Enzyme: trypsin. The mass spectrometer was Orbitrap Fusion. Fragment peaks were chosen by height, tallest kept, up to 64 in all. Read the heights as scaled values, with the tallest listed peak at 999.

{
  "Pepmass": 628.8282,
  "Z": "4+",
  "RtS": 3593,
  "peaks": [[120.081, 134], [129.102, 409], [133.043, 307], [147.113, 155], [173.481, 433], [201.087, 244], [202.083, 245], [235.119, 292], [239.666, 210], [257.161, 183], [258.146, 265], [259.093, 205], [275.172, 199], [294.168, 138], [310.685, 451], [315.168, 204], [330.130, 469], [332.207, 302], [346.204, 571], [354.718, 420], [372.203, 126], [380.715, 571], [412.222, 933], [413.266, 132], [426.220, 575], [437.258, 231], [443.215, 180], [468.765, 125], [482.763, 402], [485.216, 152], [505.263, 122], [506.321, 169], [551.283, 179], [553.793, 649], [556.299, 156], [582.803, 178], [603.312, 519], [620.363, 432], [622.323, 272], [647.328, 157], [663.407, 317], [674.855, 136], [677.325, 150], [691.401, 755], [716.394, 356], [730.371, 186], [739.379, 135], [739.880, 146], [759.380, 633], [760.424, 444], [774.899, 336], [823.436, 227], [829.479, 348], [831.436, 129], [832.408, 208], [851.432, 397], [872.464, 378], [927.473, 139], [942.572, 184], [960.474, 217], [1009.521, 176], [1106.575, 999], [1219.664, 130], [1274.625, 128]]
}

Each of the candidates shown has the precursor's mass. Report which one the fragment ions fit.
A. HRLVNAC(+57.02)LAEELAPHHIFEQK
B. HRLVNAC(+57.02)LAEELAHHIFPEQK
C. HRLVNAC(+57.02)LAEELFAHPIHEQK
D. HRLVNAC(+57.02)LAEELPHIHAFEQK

Choice D, HRLVNAC(+57.02)LAEELPHIHAFEQK. The counts of b and y ions that match are 21 for A, 21 for B, 20 for C and 26 for D.

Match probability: 0.99
Fragment matches:
120.081	immonium F
129.102	y1-H2O
133.043	immonium C(cam)
147.113	y1
201.087	int. AE
235.119	int. PH
257.161	y2-H2O
258.146	y2-NH3
259.093	int. EE
275.172	y2
294.168	b2
310.685	b5²⁺
330.130	int. AEE
346.204	b6²⁺
426.220	b7²⁺
443.215	int. LAEE
482.763	b8²⁺
485.216	int. HAFE
505.263	y8²⁺
506.321	b4
551.283	y4
553.793	y9²⁺
556.299	int. PHIHA
582.803	b10²⁺
620.363	b5
622.323	y5
647.328	b11²⁺
663.407	a6
674.855	y11²⁺
691.401	b6
730.371	y12-H2O²⁺
739.379	y12²⁺
739.880	y12²⁺ M+1
759.380	y6
774.899	y13²⁺
823.436	a7
831.436	y14²⁺
851.432	b7
872.464	y7
1009.521	y8
1106.575	y9
1219.664	y10